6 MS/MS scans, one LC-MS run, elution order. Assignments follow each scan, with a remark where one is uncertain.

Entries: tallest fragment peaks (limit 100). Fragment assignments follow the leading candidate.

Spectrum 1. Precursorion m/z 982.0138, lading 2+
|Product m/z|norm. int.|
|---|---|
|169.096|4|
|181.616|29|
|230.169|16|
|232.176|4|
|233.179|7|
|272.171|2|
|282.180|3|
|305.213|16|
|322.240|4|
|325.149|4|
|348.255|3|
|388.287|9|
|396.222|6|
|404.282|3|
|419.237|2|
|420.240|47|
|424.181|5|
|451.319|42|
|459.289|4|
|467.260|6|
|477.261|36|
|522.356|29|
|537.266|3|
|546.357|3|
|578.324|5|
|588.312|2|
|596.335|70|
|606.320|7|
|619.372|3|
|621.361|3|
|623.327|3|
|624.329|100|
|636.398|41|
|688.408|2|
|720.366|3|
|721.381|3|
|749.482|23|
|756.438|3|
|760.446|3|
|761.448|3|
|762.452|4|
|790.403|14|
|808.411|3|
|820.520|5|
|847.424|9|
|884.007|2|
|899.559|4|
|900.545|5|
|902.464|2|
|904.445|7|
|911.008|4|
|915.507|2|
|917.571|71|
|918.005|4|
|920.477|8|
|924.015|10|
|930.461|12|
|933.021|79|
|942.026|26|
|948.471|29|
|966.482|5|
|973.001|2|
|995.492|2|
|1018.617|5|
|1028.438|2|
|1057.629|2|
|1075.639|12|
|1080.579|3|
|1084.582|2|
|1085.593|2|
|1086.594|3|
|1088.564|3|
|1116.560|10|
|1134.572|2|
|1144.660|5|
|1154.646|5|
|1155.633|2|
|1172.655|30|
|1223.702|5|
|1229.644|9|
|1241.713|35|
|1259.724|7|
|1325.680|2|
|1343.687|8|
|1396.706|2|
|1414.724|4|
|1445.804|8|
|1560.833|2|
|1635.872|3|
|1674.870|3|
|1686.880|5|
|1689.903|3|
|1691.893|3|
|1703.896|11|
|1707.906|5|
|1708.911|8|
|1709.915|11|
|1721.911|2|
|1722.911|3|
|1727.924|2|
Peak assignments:
- internal PA, 169.10
- internal PAL, 282.18
- whole tag, 305.21
- internal PALN, 396.22
- b1+, 420.24
- y1+, 451.32
- y6++, 459.29
- internal PALNA, 467.26
- b2+, 477.26
- y2+, 522.36
- a3+, 596.34
- b3-H2O+, 606.32
- y3-NH3+, 619.37
- y10-H3PO4++, 621.36
- b3+, 624.33
- y3+, 636.40
- b4+, 721.38
- y4+, 749.48
- b5-H3PO4+, 790.40
- y5+, 820.52
- b6-H3PO4+, 847.42
- y6-NH3+, 900.55
- y6+, 917.57
- precursor-H3PO4++, 933.02
- b7-H3PO4+, 948.47
- precursor-H2O++, 973.00
- y7+, 1018.62
- b7-H2O+, 1028.44
- y8-H2O+, 1057.63
- y8+, 1075.64
- b9-H3PO4+, 1116.56
- y9-H3PO4+, 1144.66
- b10-H3PO4+, 1229.64
- y10-H3PO4+, 1241.71
- b11-H3PO4+, 1343.69
- b12-H3PO4+, 1414.72
- y12-H3PO4+, 1445.80
Interpretation: (+304.21)-DGFPS(+79.97)GTPALNAK(+304.21) (98%)
Modifications: a TMTpro tag on the N-terminus, phosphorylation on S5 and a TMTpro tag on K13; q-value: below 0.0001; Organism: Homo sapiens

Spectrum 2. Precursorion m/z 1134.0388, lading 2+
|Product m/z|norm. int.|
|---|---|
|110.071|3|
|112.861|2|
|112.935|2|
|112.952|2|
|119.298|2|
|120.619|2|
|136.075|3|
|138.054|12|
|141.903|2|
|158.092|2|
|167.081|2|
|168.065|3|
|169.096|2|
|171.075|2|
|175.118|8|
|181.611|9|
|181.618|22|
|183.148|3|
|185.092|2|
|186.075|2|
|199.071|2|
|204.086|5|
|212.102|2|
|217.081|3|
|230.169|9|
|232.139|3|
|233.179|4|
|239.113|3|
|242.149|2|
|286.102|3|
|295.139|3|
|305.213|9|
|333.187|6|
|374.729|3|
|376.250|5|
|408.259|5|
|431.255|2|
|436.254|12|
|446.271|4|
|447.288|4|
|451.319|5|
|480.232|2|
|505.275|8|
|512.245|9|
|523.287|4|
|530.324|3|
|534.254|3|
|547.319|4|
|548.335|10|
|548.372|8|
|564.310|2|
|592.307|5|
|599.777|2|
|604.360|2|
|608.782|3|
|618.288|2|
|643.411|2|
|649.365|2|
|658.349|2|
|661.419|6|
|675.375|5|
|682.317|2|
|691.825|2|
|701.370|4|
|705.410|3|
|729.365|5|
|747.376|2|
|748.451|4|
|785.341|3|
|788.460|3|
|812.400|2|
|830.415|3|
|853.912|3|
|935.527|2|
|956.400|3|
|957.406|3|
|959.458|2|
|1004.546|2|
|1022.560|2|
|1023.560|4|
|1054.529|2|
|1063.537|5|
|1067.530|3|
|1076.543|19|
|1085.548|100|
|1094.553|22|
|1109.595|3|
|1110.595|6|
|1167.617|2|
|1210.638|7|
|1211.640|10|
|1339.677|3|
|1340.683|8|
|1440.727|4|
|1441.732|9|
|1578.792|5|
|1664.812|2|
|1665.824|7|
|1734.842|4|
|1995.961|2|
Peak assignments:
- imm(H), 110.07
- y1-NH3+, 158.09
- y1+, 175.12
- y2+, 232.14
- whole tag, 305.21
- y3+, 333.19
- a1+, 408.26
- b1+, 436.25
- y4+, 446.27
- b2-H3PO4+, 505.28
- y5+, 547.32
- b3-H3PO4+, 592.31
- y6-NH3+, 658.35
- y6+, 675.38
- b4-H3PO4+, 729.37
- y7+, 788.46
- b5-H3PO4+, 830.42
- y8+, 935.53
- b6-H3PO4+, 959.46
- y9-H2O+, 1004.55
- y9+, 1022.56
- y10+, 1109.60
- y11+, 1210.64
- y11+ M+1, 1211.64
- y12+, 1339.68
- y13+, 1440.73
- y15+, 1664.81
Interpretation: (+304.21)-MS(+79.97)SHTETSSFLQTLTGR (50%); alternatively (+304.21)-MSS(+79.97)HTETSSFLQTLTGR (45%)
Too few site-determining ions to place the modification firmly.
Organism: Homo sapiens

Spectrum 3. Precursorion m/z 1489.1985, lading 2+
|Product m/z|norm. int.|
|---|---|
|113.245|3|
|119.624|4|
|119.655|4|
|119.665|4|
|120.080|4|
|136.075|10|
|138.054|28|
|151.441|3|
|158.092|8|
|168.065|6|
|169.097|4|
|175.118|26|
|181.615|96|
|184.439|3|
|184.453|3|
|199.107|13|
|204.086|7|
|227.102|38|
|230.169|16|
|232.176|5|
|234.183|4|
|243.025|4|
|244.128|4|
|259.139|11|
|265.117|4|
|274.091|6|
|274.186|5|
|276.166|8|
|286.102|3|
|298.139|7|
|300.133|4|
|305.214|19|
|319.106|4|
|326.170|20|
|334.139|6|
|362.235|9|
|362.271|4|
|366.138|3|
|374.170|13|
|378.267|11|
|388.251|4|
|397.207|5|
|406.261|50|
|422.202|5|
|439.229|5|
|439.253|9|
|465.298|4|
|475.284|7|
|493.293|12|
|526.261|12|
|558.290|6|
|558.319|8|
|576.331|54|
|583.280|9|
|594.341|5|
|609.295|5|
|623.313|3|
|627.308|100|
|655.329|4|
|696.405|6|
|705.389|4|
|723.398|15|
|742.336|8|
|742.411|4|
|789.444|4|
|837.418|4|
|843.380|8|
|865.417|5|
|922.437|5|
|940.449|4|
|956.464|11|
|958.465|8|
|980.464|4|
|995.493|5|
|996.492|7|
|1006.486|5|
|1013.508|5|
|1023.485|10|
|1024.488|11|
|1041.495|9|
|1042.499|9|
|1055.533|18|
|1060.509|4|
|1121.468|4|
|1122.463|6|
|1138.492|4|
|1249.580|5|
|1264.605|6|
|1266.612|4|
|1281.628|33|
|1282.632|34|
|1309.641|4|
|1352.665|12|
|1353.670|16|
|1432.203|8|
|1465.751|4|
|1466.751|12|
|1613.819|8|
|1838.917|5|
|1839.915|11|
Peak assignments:
- imm(F), 120.08
- imm(Y), 136.08
- y1-NH3+, 158.09
- internal AP, 169.10
- y1+, 175.12
- internal PE-CO, 199.11
- internal PE, 227.10
- y2-NH3+, 259.14
- internal YT, 265.12
- y2+, 276.17
- internal APE, 298.14
- whole tag, 305.21
- internal PEV, 326.17
- internal PEF, 374.17
- a1+, 378.27
- internal APEV, 397.21
- b1+, 406.26
- y3-NH3+, 422.20
- y3+, 439.23
- internal PEVL, 439.25
- a2+, 465.30
- b2-H2O+, 475.28
- b2+, 493.29
- y4+, 526.26
- internal PEFLA, 558.29
- b3-H2O+, 576.33
- b3+, 594.34
- y5-H2O+, 609.30
- y5+, 627.31
- internal PEVLTD, 655.33
- b4-H2O+, 723.40
- y6+, 742.34
- y7+, 843.38
- b6-H2O+, 940.45
- y8+, 956.46
- b6+, 958.47
- b7-H3PO4+, 1041.50
- b7-H3PO4+ M+1, 1042.50
- y9+, 1055.53
- b7-H2O+, 1121.47
- y11-NH3+, 1264.61
- y11+, 1281.63
- y11+ M+1, 1282.63
- y12+, 1352.67
- y12+ M+1, 1353.67
- y13+, 1465.75
- y16+, 1838.92
- y16+ M+1, 1839.92
Interpretation: (+304.21)-TSTFC(+57.02)GT(+79.97)PEFLAPEVLTDTSYTR (95%)
Modifications: a TMTpro tag on the N-terminus, carbamidomethylation on C5 and phosphorylation on T7; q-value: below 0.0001; Organism: Homo sapiens

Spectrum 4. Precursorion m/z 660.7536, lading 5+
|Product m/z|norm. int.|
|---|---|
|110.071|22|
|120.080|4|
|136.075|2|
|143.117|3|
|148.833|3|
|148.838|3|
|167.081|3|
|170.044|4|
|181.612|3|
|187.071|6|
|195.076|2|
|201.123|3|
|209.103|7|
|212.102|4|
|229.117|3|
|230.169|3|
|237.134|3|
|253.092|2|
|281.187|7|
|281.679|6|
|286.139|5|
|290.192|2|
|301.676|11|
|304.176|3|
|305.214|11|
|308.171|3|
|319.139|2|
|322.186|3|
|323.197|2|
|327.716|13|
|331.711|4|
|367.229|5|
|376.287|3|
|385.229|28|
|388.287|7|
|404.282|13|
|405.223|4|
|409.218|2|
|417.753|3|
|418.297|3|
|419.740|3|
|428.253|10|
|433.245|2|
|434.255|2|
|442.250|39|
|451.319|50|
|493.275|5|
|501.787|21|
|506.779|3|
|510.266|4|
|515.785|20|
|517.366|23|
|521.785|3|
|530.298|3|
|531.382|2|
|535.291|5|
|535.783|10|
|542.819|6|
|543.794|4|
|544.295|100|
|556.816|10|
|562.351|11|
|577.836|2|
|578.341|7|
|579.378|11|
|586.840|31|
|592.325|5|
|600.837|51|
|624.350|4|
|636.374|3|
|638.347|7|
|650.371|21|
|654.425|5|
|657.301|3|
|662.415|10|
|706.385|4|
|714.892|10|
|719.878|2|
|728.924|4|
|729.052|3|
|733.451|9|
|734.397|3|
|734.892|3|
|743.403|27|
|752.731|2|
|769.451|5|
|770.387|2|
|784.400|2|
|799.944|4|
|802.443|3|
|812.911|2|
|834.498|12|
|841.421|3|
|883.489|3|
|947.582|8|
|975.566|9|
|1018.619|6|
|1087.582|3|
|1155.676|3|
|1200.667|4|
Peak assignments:
- imm(H), 110.07
- imm(F), 120.08
- internal EG, 187.07
- internal TV, 201.12
- internal HA, 209.10
- internal VE, 229.12
- internal VH, 237.13
- internal HD, 253.09
- y2-NH3++, 281.68
- internal VEG, 286.14
- y2++, 290.19
- whole tag, 305.21
- internal VHA, 308.17
- internal NFG, 319.14
- internal HAI, 322.19
- b3++, 327.72
- y3-H3PO4++, 331.71
- y4-H3PO4++, 367.23
- a1+, 376.29
- b4++, 385.23
- b1+, 404.28
- internal TVHA, 409.22
- y5-H3PO4++, 417.75
- b5-H2O++, 433.25
- b5++, 442.25
- y1+, 451.32
- b6-H2O++, 506.78
- b6++, 515.79
- b2+, 517.37
- b7-H2O++, 535.29
- b7-NH3++, 535.78
- b7++, 544.30
- y2-NH3+, 562.35
- y8-H3PO4++, 578.34
- y2+, 579.38
- b8-NH3++, 592.33
- b8++, 600.84
- b9++, 650.37
- b3+, 654.43
- y3-H3PO4+, 662.42
- b10-NH3++, 706.39
- b10++, 714.89
- y11-H3PO4++, 728.92
- y4-H3PO4+, 733.45
- b11-H2O++, 734.40
- b11-NH3++, 734.89
- b11++, 743.40
- b4+, 769.45
- b12++, 799.94
- y12-H3PO4++, 802.44
- y5-H3PO4+, 834.50
- b5+, 883.49
- y6-H3PO4+, 947.58
- y7-H3PO4+, 1018.62
- b7+, 1087.58
- y8-H3PO4+, 1155.68
- b8+, 1200.67
Interpretation: (+304.21)-VIHDNFGIVEGLM(+15.99)TTVHAITAT(+79.97)QK(+304.21) (98%)
Modifications: a TMTpro tag on the N-terminus, oxidation on M13, phosphorylation on T22 and a TMTpro tag on K24; Organism: Homo sapiens

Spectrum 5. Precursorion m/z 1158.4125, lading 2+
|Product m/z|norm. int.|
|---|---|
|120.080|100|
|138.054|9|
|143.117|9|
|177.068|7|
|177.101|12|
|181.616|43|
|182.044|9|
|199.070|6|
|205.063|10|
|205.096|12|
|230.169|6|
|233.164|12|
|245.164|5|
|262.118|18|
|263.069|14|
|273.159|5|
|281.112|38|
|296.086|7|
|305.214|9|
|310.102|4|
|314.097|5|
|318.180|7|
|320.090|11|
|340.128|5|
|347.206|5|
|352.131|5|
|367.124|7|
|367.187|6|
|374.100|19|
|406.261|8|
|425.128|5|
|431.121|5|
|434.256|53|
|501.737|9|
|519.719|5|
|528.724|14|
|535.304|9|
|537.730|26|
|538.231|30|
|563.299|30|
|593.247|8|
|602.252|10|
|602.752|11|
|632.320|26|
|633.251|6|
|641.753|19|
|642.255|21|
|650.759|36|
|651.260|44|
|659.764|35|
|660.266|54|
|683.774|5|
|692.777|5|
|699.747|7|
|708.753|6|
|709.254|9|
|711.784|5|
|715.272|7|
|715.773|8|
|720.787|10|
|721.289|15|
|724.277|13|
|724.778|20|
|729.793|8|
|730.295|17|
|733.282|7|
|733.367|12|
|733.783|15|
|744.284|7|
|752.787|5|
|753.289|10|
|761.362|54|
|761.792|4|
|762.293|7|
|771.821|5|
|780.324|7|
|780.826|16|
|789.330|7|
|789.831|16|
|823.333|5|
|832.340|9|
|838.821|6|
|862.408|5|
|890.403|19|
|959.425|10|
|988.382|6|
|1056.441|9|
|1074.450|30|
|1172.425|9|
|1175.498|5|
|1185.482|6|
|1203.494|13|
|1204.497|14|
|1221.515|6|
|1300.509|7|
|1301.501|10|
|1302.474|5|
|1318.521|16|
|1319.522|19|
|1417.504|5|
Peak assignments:
- imm(F), 120.08
- internal GFG, 262.12
- y2+, 281.11
- whole tag, 305.21
- internal FGL, 318.18
- internal DM(+15.99)G, 320.09
- internal M(+15.99)GF, 352.13
- a1+, 406.26
- b1+, 434.26
- a2+, 535.30
- b2+, 563.30
- b3-H3PO4+, 632.32
- b3+, 730.30
- b4-H3PO4+, 761.36
- b5-H3PO4+, 890.40
- b5+, 988.38
- b7-H3PO4+, 1172.43
Interpretation: (+304.21)-EES(+79.97)EES(+79.97)DEDM(+15.99)GFGLFD (90%)
Modifications: a TMTpro tag on the N-terminus, phosphorylation on S3, phosphorylation on S6 and oxidation on M10; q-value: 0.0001

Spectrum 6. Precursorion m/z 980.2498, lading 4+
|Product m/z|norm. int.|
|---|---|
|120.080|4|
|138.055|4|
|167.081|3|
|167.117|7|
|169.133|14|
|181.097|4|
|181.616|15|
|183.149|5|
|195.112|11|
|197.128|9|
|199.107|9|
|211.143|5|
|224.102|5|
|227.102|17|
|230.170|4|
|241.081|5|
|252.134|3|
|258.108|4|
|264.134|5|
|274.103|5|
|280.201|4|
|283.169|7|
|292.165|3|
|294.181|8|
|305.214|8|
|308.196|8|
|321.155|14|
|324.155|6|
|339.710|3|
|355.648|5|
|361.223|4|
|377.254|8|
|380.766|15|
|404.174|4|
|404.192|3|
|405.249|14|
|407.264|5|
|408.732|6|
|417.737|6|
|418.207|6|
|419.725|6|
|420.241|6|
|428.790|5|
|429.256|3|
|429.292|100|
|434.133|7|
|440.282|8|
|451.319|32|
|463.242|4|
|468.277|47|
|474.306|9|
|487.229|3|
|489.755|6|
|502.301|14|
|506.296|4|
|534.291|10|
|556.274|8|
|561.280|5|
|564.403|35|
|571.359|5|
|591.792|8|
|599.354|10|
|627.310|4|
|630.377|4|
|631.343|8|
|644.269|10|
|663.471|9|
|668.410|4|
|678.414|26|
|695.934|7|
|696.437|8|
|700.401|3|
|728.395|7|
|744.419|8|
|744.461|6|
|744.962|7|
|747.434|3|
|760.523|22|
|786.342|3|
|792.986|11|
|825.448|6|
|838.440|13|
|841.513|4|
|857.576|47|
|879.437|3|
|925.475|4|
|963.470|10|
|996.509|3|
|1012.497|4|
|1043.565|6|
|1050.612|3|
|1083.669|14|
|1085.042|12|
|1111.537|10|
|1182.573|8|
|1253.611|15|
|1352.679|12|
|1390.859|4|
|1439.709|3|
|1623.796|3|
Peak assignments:
- internal PP-CO, 167.12
- internal PV-CO, 169.13
- internal PL-CO, 183.15
- internal PP, 195.11
- internal PV, 197.13
- internal PE-CO, 199.11
- internal PL, 211.14
- internal PE, 227.10
- internal PPG, 252.13
- internal ADA, 258.11
- internal SAD, 274.10
- internal PPP, 292.17
- internal PPV, 294.18
- whole tag, 305.21
- internal PPL, 308.20
- internal PEP, 324.16
- y4++, 380.77
- internal PPPL, 405.25
- internal PPVL, 407.26
- y5++, 429.29
- internal C(+57.02)SAD, 434.13
- a1+, 440.28
- y1+, 451.32
- b1+, 468.28
- internal PPPPL, 502.30
- internal PPLPE, 534.29
- y2+, 564.40
- internal PPPPPL, 599.35
- internal PPPLPE, 631.34
- internal PLC(+57.02)SAD, 644.27
- y3+, 663.47
- b3+, 678.41
- y10++, 695.93
- y10++ M+1, 696.44
- y11++, 744.46
- y11++ M+1, 744.96
- y4+, 760.52
- y12++, 792.99
- b4+, 838.44
- y13++, 841.51
- y5+, 857.58
- b5+, 925.48
- b6+, 996.51
- y7+, 1083.67
- b7+, 1111.54
- b8+, 1182.57
- b9+, 1253.61
- b10+, 1352.68
- y10+, 1390.86
- b11+, 1439.71
- b13-H3PO4+, 1623.80
Interpretation: (+304.21)-YPLC(+57.02)SADAAVSTT(+79.97)PPGS(+79.97)PPPPPPLPEPPVLK(+304.21) (70%); alternatively (+304.21)-YPLC(+57.02)SADAAVST(+79.97)TPPGS(+79.97)PPPPPPLPEPPVLK(+304.21) (20%); alternatively (+304.21)-YPLC(+57.02)SADAAVS(+79.97)TTPPGS(+79.97)PPPPPPLPEPPVLK(+304.21) (5%)
Too few site-determining ions to place the modification firmly.
Organism: Homo sapiens

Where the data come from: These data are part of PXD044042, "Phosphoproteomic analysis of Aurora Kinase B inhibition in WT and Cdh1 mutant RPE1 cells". Species sampled: Homo sapiens. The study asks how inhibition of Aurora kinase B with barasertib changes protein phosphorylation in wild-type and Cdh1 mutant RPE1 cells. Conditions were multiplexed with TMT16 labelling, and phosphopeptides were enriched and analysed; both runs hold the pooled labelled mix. Conditions of this sample: strain: RPE1; material: cells; tmt mix: wild type and Cdh1 mutant, barasertib and untreated. Protease: trypsin. Mass spectrometer Orbitrap Eclipse, fragmentation HCD.